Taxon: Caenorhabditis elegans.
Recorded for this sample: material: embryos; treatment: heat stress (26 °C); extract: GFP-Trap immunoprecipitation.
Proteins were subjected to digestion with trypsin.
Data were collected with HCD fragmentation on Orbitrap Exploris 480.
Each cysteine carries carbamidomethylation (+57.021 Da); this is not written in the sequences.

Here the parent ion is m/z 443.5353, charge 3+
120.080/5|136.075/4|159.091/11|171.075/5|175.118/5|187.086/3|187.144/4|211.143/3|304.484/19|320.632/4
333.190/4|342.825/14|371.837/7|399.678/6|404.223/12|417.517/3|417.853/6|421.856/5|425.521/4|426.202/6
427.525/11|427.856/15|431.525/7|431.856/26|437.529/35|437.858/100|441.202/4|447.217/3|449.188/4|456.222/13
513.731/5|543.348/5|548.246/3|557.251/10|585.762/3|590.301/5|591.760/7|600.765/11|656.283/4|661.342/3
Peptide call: no peptide assigned
Measured neutral mass: 1327.584 Da